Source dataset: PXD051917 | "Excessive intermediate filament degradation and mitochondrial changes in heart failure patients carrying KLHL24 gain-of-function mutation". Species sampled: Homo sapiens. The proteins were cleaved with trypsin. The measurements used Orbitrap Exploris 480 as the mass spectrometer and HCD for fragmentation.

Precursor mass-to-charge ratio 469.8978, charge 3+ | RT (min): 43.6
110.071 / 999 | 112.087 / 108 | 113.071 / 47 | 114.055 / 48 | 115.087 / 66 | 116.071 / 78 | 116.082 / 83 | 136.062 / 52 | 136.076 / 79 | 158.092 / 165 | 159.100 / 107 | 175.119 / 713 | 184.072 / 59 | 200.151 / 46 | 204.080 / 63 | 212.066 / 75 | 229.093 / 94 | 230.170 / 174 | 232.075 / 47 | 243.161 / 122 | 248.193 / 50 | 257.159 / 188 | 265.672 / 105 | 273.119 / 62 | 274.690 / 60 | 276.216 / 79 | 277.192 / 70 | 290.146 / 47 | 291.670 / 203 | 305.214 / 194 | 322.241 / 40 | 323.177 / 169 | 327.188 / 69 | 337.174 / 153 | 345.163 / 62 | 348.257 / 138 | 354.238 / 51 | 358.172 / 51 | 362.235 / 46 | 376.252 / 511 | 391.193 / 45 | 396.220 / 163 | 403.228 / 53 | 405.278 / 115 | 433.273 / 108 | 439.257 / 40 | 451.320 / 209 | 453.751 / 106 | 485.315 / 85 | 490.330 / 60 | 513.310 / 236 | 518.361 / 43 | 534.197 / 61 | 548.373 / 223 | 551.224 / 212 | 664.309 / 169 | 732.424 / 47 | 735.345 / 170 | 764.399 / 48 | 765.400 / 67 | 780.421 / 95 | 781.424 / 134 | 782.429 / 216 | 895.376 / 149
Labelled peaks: 175.119 = y1 +R; 290.146 = y2 +D; 391.193 = y3 +T; 551.224 = y4 +C(+57.02); 664.309 = y5 +I; 735.345 = y6 +A; 895.376 = y7 +C(+57.02); 376.252 = b1 +(+304.21)-A; 513.310 = b2 +H; 257.159 = b2^2; 337.174 = b3^2 +C(+57.02); 158.092 = y1-17; 273.119 = y2-17; 534.197 = y4-17; 348.257 = a1; 485.315 = a2; 204.080 = C(+57.02)A-28 internal; 232.075 = C(+57.02)A internal; 110.071 = immonium H; 112.087 = immonium R-17; 305.214 = whole tag
Top candidate: (+304.21)-AHC(+57.02)AIC(+57.02)TDR 0.99
Precursor mass error: -0.3 ppm; Share of listed intensity explained: 54%; Backbone bonds with an ion: 8 of 8; Protein match: Protein kinase C iota type (PRKCI, P41743); Residues: 152-160; Taxon: Homo sapiens; Neutral mass: 1406.672 Da